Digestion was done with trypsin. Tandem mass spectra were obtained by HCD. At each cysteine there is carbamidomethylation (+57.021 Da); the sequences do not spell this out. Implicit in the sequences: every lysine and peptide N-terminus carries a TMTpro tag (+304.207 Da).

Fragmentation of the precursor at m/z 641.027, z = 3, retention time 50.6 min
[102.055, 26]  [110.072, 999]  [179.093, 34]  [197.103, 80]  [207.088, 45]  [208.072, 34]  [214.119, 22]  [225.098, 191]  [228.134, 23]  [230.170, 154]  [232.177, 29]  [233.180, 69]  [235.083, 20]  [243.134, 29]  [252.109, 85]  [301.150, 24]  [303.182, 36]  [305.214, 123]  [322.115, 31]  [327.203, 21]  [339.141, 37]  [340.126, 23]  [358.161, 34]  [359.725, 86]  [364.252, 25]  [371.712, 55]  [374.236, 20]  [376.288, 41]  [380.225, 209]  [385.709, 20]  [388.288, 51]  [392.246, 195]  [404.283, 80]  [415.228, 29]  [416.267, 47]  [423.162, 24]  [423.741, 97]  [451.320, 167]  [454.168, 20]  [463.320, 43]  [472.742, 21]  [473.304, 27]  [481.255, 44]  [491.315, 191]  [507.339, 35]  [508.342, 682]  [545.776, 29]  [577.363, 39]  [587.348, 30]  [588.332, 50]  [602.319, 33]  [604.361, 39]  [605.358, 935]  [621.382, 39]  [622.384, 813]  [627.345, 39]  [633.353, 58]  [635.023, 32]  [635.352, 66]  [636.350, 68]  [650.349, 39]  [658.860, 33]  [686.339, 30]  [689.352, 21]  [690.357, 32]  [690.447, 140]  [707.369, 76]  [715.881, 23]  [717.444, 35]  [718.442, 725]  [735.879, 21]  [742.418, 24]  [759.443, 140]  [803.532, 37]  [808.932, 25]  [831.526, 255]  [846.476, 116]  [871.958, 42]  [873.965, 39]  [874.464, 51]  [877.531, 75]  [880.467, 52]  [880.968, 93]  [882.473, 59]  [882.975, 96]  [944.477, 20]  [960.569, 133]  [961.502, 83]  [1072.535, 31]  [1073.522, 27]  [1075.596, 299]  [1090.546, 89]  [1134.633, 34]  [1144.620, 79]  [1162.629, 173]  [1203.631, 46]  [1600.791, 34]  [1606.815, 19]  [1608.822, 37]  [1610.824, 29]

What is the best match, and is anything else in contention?
SVNLLEDSHNGK
ID confidence: almost certain
Close rivals: none

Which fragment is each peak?
451.320 y1, 508.342 y2, 622.384 y3, 759.443 y4, 380.225 y4++, 846.476 y5, 423.741 y5++, 961.502 y6, 481.255 y6++, 1090.546 y7, 545.776 y7++, 1203.631 y8, 602.319 y8++, 658.860 y9++, 715.881 y10++, 392.246 b1, 491.315 b2, 605.358 b3, 718.442 b4, 831.526 b5, 960.569 b6, 1075.596 b7, 1162.629 b8, 650.349 b9++, 707.369 b10++, 735.879 b11++, 303.182 y3-NH3++, 742.418 y4-NH3, 371.712 y4-NH3++, 415.228 y5-NH3++, 944.477 y6-NH3, 472.742 y6-NH3++, 1072.535 y7-H2O, 1073.522 y7-NH3, 473.304 b2-H2O, 587.348 b3-H2O, 588.332 b3-NH3, 1144.620 b8-H2O, 364.252 a1, 463.320 a2, 577.363 a3, 690.447 a4, 803.532 a5, 1134.633 a8, 635.023 p-H2O+++, 635.352 p-NH3+++, 197.103 int. SH-CO, 207.088 int. SH-H2O, 214.119 int. VN, 225.098 int. SH, 228.134 int. NL, 243.134 int. LE, 252.109 int. HN, 322.115 int. DSH-H2O, 327.203 int. VNL, 339.141 int. SHN, 340.126 int. DSH, 358.161 int. LED, 454.168 int. DSHN, 102.055 imm(E), 110.072 imm(H), 305.214 tag ion

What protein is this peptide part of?
Hemagglutinin (HA, A0A344X7P5, Influenza A), residues 47 to 58.

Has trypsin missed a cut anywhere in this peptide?
Missed cleavages: none.